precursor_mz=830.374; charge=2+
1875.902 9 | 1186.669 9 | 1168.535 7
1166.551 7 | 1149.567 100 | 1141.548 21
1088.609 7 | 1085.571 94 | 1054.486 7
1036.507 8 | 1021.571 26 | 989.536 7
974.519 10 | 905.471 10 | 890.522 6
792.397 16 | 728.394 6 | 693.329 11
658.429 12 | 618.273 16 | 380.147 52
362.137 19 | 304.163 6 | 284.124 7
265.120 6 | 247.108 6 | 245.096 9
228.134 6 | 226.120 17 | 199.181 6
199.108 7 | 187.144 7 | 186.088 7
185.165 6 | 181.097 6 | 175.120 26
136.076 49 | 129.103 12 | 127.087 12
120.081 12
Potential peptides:
* YTDMPM[Oxidation]LVM[Oxidation]LEER (confidence 0.98)
Formula: C70H114N16O24S3
Matched intensity: 61%
Cleavages seen: 8 of 12
Observed mass: 1658.733 Da
Peak annotations:
1875.902 9 = ? | 1186.669 9 = ? | 1168.535 7 = ?
1166.551 7 = ? | 1149.567 100 = y9 | 1141.548 21 = ?
1088.609 7 = ? | 1085.571 94 = y9-CH4SO | 1054.486 7 = ?
1036.507 8 = ? | 1021.571 26 = ? | 989.536 7 = ?
974.519 10 = ? | 905.471 10 = y7 | 890.522 6 = ?
792.397 16 = y6 | 728.394 6 = y6-CH4SO | 693.329 11 = y5
658.429 12 = ? | 618.273 16 = ? | 380.147 52 = b3
362.137 19 = b3-H2O | 304.163 6 = y2 | 284.124 7 = ?
265.120 6 = b2 | 247.108 6 = b2-H2O | 245.096 9 = internal PM[Oxidation]
228.134 6 = ? | 226.120 17 = ? | 199.181 6 = ?
199.108 7 = ? | 187.144 7 = ? | 186.088 7 = ?
185.165 6 = ? | 181.097 6 = ? | 175.120 26 = y1
136.076 49 = imm Y | 129.103 12 = ? | 127.087 12 = ?
120.081 12 = ?

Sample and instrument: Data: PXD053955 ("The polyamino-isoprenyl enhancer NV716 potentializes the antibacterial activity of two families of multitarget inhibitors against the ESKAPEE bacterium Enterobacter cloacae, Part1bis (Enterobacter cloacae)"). Organism(s): Enterobacter cloacae. Sample conditions: strain: ATCC 23355; material: cell lysate; extract: streptavidin enrichment of click-labelled proteins. Peptides were generated by digestion with trypsin. Which instrument? Q Exactive Plus. Processing: isotope clusters collapsed and converted to charge 1; other peaks left as measured.